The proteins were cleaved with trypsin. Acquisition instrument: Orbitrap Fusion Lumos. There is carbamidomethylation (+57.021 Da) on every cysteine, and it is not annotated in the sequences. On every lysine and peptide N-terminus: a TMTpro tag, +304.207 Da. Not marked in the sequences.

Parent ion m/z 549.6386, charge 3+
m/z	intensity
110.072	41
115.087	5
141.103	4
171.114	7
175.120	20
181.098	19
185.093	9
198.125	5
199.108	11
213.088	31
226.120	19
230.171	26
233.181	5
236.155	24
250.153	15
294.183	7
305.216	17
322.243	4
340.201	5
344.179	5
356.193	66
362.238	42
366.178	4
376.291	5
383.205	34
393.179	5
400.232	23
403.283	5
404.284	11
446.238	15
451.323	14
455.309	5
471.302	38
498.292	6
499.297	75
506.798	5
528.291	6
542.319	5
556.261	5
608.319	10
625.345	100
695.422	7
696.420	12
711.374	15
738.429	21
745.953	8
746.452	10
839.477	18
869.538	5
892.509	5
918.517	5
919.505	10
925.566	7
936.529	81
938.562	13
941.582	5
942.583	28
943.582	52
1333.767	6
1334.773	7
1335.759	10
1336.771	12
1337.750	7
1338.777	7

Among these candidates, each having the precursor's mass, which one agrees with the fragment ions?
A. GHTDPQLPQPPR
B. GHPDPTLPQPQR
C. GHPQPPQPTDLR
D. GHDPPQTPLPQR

B: GHPDPTLPQPQR. A count of matched b and y ions gives 4 for A, 12 for B, 5 for C and 9 for D.

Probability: 0.99
Fragment ions: [(175.120, "y1"), (400.232, "y3"), (528.291, "y4"), (625.345, "y5"), (738.429, "y6"), (839.477, "y7"), (936.529, "y8"), (362.238, "b1"), (499.297, "b2"), (250.153, "b2^2+"), (711.374, "b4"), (356.193, "b4^2+"), (383.205, "y3-17"), (608.319, "y5-17"), (918.517, "y8-18"), (919.505, "y8-17"), (446.238, "b6-18^2+"), (471.302, "a2"), (171.114, "internal PT-28"), (181.098, "internal PT-18"), (185.093, "internal PD-28"), (198.125, "internal PQ-28"), (199.108, "internal PT"), (213.088, "internal PD"), (226.120, "internal PQ"), (110.072, "immonium H"), (305.216, "whole tag")]